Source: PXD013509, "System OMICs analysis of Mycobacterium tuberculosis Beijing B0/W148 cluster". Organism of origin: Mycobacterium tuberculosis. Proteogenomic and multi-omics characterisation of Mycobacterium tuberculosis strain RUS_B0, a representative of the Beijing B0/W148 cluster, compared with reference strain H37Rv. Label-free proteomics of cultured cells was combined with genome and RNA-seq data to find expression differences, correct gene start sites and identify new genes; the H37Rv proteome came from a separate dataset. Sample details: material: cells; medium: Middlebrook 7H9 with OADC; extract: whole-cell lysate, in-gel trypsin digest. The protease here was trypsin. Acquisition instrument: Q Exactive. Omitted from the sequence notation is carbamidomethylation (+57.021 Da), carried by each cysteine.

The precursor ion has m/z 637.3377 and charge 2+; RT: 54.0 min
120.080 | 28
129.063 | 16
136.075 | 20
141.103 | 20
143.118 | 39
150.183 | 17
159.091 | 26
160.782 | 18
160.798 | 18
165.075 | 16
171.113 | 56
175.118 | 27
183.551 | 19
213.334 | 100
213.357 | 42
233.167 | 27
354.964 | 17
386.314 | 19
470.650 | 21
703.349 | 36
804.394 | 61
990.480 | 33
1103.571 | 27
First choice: AVLWTSGWTPR (secure)
Formula: C60H88N16O15 | Calculated mass: 1272.6615 Da | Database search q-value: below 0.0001 | Species: Mycobacterium tuberculosis | Observed mass: 1272.661 Da | Residues the ladder does not order: A1-V2, S6-P10
What each peak is: 143.118 a2, 159.091 Imm-W, 171.113 b2, 175.118 y1, 703.349 y6, 804.394 y7, 990.480 y8, 1103.571 y9